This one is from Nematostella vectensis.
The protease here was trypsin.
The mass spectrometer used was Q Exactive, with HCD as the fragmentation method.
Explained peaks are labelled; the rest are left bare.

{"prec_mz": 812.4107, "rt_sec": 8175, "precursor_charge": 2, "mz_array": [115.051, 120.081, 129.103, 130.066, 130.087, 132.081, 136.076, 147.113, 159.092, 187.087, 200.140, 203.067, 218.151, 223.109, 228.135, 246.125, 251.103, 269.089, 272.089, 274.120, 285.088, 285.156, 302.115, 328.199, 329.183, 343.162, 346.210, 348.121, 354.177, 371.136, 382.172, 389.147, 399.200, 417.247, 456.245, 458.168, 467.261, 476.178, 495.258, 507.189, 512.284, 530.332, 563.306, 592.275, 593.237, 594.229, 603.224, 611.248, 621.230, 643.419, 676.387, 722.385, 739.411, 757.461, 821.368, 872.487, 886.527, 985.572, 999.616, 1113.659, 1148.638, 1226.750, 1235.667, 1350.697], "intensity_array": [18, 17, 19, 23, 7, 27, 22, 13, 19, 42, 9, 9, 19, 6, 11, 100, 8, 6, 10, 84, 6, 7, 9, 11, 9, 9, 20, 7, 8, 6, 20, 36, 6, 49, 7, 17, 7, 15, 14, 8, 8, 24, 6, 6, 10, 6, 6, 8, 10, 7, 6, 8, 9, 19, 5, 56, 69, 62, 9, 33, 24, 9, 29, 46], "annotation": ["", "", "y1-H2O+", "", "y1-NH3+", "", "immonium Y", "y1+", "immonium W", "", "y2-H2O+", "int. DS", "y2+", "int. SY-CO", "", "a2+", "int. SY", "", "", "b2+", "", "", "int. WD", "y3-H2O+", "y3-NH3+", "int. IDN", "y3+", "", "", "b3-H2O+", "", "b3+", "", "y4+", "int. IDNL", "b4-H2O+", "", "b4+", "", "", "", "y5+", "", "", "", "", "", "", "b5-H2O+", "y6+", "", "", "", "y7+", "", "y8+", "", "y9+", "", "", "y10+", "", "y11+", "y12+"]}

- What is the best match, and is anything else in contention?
  SWDSYIDNLLAQAK (99%)
Likely co-fragmented peptide: GGIGNINIPILSDLTK (2+), giving b2+ 115.051; b3+ 228.135; b4+ 285.156; b5+ 399.200; b6+ 512.284; y5+ 563.306; y6+ 676.387; b8+ 739.411; y8+ 886.527; y9+ 999.616; y10+ 1113.659